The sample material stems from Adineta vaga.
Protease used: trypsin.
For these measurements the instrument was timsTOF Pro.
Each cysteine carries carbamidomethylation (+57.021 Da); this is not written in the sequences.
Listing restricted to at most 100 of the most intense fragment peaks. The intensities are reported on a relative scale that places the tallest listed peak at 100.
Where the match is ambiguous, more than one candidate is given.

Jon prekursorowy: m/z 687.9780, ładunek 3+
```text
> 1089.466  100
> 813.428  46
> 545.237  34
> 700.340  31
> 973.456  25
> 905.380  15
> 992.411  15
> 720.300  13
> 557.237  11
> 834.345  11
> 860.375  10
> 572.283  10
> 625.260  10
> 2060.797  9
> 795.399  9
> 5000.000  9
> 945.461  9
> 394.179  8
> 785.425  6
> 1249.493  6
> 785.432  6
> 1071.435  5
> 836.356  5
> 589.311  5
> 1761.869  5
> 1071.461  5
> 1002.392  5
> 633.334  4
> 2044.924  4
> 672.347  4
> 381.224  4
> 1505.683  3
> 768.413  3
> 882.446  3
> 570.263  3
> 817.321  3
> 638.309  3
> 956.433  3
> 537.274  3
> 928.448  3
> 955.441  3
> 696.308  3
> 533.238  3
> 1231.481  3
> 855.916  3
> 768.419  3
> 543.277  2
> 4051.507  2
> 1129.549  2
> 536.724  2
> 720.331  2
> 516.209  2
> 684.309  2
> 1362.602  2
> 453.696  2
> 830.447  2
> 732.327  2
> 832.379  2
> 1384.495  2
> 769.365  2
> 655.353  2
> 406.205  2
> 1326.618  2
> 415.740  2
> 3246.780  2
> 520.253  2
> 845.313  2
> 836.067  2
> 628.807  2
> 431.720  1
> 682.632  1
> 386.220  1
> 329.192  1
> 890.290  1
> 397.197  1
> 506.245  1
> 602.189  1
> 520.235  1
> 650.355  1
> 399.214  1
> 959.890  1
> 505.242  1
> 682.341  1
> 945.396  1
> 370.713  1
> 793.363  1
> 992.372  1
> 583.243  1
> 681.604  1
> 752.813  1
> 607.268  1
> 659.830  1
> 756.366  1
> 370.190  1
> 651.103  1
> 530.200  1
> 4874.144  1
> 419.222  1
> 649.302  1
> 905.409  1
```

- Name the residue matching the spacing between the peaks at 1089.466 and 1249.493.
  The gap comes to 160.027. The residue that fits is cysteine (C) with carbamidomethylation, residue mass 160.031.

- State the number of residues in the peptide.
  17 residues.

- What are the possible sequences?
  1. GTHLYQLCPSANYYSCK - 99%

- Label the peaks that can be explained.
  y3 +SCK: 394.179
y4 +Y: 557.237
y5 +Y: 720.300
y6 +N: 834.345
y7 +A: 905.380
y8 +S: 992.411
y9 +P: 1089.466
y9²⁺: 545.237
y10 +C: 1249.493
y10²⁺: 625.260
b5: 572.283
b6 +Q: 700.340
b7 +L: 813.428
b8 +C: 973.456
b13: 1505.683
y6-NH3: 817.321
y9-H2O: 1071.461
y9-NH3²⁺: 536.724
y10-H2O: 1231.481
b8-H2O: 955.441
b8-NH3: 956.433
b10-H2O²⁺: 570.263
a6: 672.347
a7: 785.432
a8: 945.461
internal PSANY: 533.238

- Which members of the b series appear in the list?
  b5, b6, b7, b8 and b13.

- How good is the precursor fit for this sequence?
  The deviation from the calculated m/z of 687.9768 is +1.8 ppm.

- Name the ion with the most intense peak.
  Peak m/z 1089.466 -> y9: the last 9 residues (PSANYYSCK), charge 1+.

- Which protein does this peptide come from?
  Proteasome subunit alpha type-1 (EDS130_LOCUS2478, A0A813W0Y1, Adineta ricciae), residues 141 to 157 (not unique: other genes encoding it, 10).